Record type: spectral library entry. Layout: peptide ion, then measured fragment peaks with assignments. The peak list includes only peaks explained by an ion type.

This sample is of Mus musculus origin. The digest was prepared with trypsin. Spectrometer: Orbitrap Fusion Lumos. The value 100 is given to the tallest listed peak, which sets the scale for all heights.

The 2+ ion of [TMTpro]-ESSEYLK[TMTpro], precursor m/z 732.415
136.075 ... 77 = imm(Y); 305.214 ... 63 = intact tag; 406.261 ... 27 = a1;
434.256 ... 67 = b1; 451.319 ... 100 = y1; 493.293 ... 7 = a2;
521.288 ... 24 = b2; 564.403 ... 50 = y2; 580.325 ... 11 = a3;
590.309 ... 7 = b3-H2O; 608.320 ... 26 = b3; 709.367 ... 30 = a4;
719.350 ... 10 = b4-H2O; 727.466 ... 35 = y3; 737.362 ... 91 = b4;
856.509 ... 7 = y4; 872.430 ... 41 = a5; 900.426 ... 87 = b5;
943.540 ... 13 = y5; 985.516 ... 8 = a6; 1013.509 ... 31 = b6;
1030.568 ... 17 = y6; 1463.823 ... 60 = p
Probability correct: 0.99

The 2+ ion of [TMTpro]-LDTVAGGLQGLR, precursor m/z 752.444
158.092 ... 14 = y1-NH3; 175.118 ... 52 = y1; 271.172 ... 13 = y2-NH3;
299.171 ... 10 = int(GLQ); 305.214 ... 52 = intact tag; 390.303 ... 13 = a1;
418.298 ... 17 = b1; 456.256 ... 6 = y4-NH3; 533.325 ... 21 = b2;
634.372 ... 10 = b3; 700.408 ... 9 = y7; 733.439 ... 14 = b4;
771.444 ... 18 = y8; 804.477 ... 10 = b5; 861.497 ... 6 = b6;
870.513 ... 11 = y9; 918.518 ... 15 = b7; 953.550 ... 6 = y10-H2O;
971.560 ... 100 = y10; 1086.587 ... 20 = y11
Probability correct: 0.99

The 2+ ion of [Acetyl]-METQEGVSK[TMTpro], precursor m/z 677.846
146.063 ... 15 = a1; 174.058 ... 27 = b1; 303.100 ... 22 = b2;
305.214 ... 33 = intact tag; 315.129 ... 9 = int(QEG); 341.145 ... 11 = int(ETQ-H2O);
359.155 ... 9 = int(ETQ); 386.137 ... 18 = b3-H2O; 404.148 ... 10 = b3;
451.319 ... 72 = y1; 514.195 ... 8 = b4-H2O; 538.351 ... 100 = y2;
637.419 ... 15 = y3; 661.250 ... 6 = b5; 694.440 ... 40 = y4;
805.470 ... 6 = y5-H2O; 823.482 ... 15 = y5; 934.516 ... 5 = y6-NH3
Probability correct: 0.99